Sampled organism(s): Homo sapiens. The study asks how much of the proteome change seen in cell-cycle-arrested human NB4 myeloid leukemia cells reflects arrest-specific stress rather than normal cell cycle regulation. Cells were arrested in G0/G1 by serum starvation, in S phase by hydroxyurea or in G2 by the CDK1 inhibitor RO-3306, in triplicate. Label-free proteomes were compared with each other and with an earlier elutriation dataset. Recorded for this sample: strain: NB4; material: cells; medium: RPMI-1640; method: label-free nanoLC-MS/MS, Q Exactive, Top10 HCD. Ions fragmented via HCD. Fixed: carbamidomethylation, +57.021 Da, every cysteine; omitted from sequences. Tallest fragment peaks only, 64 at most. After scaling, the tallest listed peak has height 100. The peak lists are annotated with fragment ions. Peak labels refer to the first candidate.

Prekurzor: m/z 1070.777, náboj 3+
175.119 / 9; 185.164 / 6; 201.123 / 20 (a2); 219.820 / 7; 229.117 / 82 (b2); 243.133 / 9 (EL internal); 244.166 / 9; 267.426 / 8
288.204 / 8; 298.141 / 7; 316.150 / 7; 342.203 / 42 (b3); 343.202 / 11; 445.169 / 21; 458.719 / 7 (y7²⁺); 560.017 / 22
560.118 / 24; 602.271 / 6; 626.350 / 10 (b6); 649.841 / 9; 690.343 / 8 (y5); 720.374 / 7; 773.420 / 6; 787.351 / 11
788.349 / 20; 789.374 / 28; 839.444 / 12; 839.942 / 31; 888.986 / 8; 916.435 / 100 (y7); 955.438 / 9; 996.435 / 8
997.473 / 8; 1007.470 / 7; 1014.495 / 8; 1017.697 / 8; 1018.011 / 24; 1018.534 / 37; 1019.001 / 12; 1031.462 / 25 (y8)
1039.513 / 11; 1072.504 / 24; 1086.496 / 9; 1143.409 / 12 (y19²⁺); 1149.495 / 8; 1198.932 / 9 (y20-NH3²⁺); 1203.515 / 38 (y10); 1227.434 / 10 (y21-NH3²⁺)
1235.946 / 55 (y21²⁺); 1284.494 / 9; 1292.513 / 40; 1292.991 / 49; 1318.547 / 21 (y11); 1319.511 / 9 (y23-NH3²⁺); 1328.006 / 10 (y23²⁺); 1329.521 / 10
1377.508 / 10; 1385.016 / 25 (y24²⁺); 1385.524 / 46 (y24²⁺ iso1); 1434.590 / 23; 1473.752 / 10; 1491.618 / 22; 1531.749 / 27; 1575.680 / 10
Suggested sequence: VELVNALGQYNDDDDDDDGDDPEEREEK selected as M+1
Conf.: 90%
Other contenders: none close
Modifications: none
Intensity explained: 45%
Source protein: Histone-lysine N-methyltransferase EZH2 (EZH2, Q15910)
Position in protein: 172-199
Precursor neutral mass: 3209.309 Da (M+1 peak)